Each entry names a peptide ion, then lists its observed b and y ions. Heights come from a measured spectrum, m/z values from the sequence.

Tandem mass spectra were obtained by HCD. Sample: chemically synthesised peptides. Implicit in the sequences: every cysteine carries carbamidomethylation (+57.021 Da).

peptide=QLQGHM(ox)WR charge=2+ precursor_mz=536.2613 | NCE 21
	175.119,17 (y1)
	242.150,46 (b2)
	323.150,5 (y4 2+)
	361.198,10 (y2)
	370.208,21 (b3)
	415.690,34 (y6 2+)
	472.232,24 (y7 2+)
	508.234,25 (y3)
	645.293,17 (y4)
	702.314,79 (y5)
	711.324,7 (b6)
	830.373,100 (y6)

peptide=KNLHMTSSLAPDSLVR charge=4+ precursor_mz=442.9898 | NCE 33
	175.119,100 (y1)
	247.148,2 (b4 2+)
	274.187,24 (y2)
	338.180,10 (b9 3+)
	343.695,69 (y6 2+)
	363.192,10 (b6 2+)
	379.214,6 (y7 2+)
	387.271,14 (y3)
	406.708,7 (b7 2+)
	450.224,24 (b8 2+)
	474.303,64 (y4)
	479.272,16 (y9 2+)
	493.288,17 (b4)
	506.766,18 (b9 2+)
	542.284,12 (b10 2+)
	589.330,62 (y5)
	686.383,43 (y6)
	725.376,19 (b6)
	757.420,3 (y7)
	899.440,11 (b8)
	1012.524,4 (b9)

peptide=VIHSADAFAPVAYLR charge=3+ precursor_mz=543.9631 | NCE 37
	175.119,34 (y1)
	213.160,5 (b2)
	288.203,6 (y2)
	350.219,19 (b3)
	359.716,30 (y6 2+)
	395.235,6 (y7 2+)
	437.251,6 (b4)
	451.266,18 (y3)
	508.288,8 (b5)
	522.303,84 (y4)
	621.372,47 (y5)
	623.315,26 (b6)
	694.352,49 (b7)
	718.425,100 (y6)
	789.462,10 (y7)
	841.420,19 (b8)
	912.457,10 (b9)

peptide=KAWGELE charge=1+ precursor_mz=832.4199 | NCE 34
	148.060,26 (y1)
	200.139,19 (b2)
	261.145,51 (y2)
	386.219,93 (b3)
	390.187,5 (y3)
	443.240,32 (b4)
	447.209,9 (y4)
	572.283,100 (b5)
	633.288,42 (y5)
	685.367,69 (b6)
	704.325,9 (y6)

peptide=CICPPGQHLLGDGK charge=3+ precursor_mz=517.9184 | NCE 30
	147.113,22 (y1)
	204.134,43 (y2)
	274.122,38 (b2)
	376.183,15 (y4)
	434.153,19 (b3)
	489.267,21 (y5)
	511.275,54 (y10 2+)
	559.801,100 (y11 2+)
	602.351,10 (y6)
	639.817,32 (y12 2+)
	739.410,6 (y7)
	924.490,10 (y9)
	1021.543,38 (y10)

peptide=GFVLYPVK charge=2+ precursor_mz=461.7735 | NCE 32
	147.113,15 (y1)
	205.097,41 (b2)
	246.181,6 (y2)
	304.166,14 (b3)
	343.234,100 (y3)
	359.729,1 (y6 2+)
	417.250,1 (b4)
	506.297,46 (y4)
	619.381,36 (y5)
	718.450,37 (y6)

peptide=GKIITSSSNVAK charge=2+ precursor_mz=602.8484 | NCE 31
	147.113,10 (y1)
	186.124,77 (b2)
	218.150,8 (y2)
	299.208,46 (b3)
	412.292,20 (b4)
	513.340,6 (b5)
	518.293,8 (y5)
	605.325,10 (y6)
	692.357,36 (y7)
	793.405,100 (y8)
	888.479,7 (b9)
	906.489,83 (y9)
	1019.573,58 (y10)

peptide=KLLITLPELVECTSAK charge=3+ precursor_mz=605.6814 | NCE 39
	147.113,23 (y1)
	218.150,19 (y2)
	242.186,7 (b2)
	305.182,40 (y3)
	355.270,19 (b3)
	406.230,33 (y4)
	468.354,25 (b4)
	566.260,60 (y5)
	567.279,17 (y10 2+)
	569.402,38 (b5)
	682.486,80 (b6)
	695.303,100 (y6)
	779.539,3 (b7)
	794.371,68 (y7)
	907.455,36 (y8)
	1021.666,11 (b9)
	1036.498,18 (y9)
	1133.551,10 (y10)

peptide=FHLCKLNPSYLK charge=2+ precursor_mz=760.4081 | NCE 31
	147.113,11 (y1)
	260.197,15 (y2)
	285.135,100 (b2)
	398.219,38 (b3)
	423.260,6 (y3)
	457.239,1 (b7 2+)
	510.292,3 (y4)
	549.282,6 (b9 2+)
	558.249,7 (b4)
	561.802,1 (y9 2+)
	607.345,29 (y5)
	618.344,6 (y10 2+)
	630.813,11 (b10 2+)
	686.344,6 (b5)
	686.874,26 (y11 2+)
	721.388,13 (y6)
	799.428,5 (b6)
	834.472,14 (y7)
	913.471,13 (b7)
	962.567,10 (y8)
	1097.556,3 (b9)
	1122.598,32 (y9)
	1235.682,43 (y10)
	1260.619,6 (b10)
	1373.703,4 (b11)

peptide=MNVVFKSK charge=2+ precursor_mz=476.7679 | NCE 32
	147.113,7 (y1)
	234.145,25 (y2)
	246.091,100 (b2)
	304.692,1 (y5 2+)
	345.159,24 (b3)
	354.226,2 (y6 2+)
	362.240,22 (y3)
	411.248,4 (y7 2+)
	509.308,50 (y4)
	608.377,58 (y5)
	707.445,38 (y6)
	806.423,1 (b7)
	821.488,29 (y7)

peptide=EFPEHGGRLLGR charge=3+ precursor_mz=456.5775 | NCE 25
	175.119,1 (y1)
	232.140,1 (y2)
	277.118,4 (b2)
	320.640,1 (b5 2+)
	336.219,1 (y6 2+)
	345.224,2 (y3)
	364.730,8 (y7 2+)
	433.259,16 (y8 2+)
	458.309,1 (y4)
	497.781,9 (y9 2+)
	546.307,100 (y10 2+)
	619.841,1 (y11 2+)
	640.273,1 (b5)

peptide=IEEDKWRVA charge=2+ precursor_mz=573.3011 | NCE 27
	189.123,6 (y2)
	243.134,72 (b2)
	345.224,13 (y3)
	372.177,8 (b3)
	452.238,64 (y7 2+)
	479.243,36 (b7 2+)
	487.203,21 (b4)
	516.759,96 (y8 2+)
	528.777,25 (b8 2+)
	531.304,47 (y4)
	659.399,28 (y5)
	774.426,39 (y6)
	903.468,100 (y7)
	1032.511,34 (y8)